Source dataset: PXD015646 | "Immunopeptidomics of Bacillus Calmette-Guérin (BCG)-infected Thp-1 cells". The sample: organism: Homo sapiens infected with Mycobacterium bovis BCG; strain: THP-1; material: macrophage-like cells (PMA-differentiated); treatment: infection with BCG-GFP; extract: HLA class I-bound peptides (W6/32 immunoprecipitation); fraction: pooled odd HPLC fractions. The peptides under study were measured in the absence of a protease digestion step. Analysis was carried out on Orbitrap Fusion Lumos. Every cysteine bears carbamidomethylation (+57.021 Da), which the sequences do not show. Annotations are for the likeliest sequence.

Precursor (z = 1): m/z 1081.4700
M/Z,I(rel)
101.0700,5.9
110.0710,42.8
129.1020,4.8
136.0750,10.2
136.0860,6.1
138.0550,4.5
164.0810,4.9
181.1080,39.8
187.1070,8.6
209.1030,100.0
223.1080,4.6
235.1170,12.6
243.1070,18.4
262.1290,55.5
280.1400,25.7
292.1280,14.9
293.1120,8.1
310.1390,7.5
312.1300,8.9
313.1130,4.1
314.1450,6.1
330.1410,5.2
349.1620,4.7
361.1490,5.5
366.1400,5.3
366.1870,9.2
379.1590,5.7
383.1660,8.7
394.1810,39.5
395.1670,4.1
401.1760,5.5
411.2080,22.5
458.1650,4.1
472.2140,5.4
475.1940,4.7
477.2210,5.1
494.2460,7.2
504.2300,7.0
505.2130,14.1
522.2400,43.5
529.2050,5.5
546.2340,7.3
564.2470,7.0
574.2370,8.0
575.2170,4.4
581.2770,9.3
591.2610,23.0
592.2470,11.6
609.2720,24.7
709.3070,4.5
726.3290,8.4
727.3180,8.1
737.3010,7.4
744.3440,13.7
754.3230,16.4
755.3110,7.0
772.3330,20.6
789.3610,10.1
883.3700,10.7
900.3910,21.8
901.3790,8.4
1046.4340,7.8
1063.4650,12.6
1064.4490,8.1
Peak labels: 209.1030 is b(2), 522.2400 is b(5), 110.0710 is Imm-H, 181.1080 is a(2), 394.1810 is b(4), 280.1400 is b(3), 609.2720 is b(6), 591.2610 is b(6)-H2O, 900.3910 is b(8), 772.3330 is b(7), 243.1070 is int. NQ, 754.3230 is b(7)-H2O, 292.1280 is y(2)-H2O, 505.2130 is b(5)-NH3, 744.3440 is a(7), 1063.4650 is prec-H2O, 592.2470 is b(6)-NH3, 883.3700 is b(8)-NH3, 136.0750 is Imm-Y, 581.2770 is a(6), 366.1870 is a(4), 312.1300 is int. NQS-H2O, 1064.4490 is prec-NH3, 310.1390 is y(2), 494.2460 is a(5), 504.2300 is b(5)-H2O, 755.3110 is b(7)-NH3, 314.1450 is int. ANQ, 101.0700 is Imm-Q, 379.1590 is int. QSY, 401.1760 is int. ANQS, 361.1490 is int. QSY-H2O, 330.1410 is int. NQS
Sequence: HAANQSYQY (99%)
Mods: none
Theoretical neutral mass: 1080.4625 Da
Bonds covered: 7 of 8
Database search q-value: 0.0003
Protein match: Alpha-actinin-4 (ACTN4, O43707)
Order taken from the database: H1-A2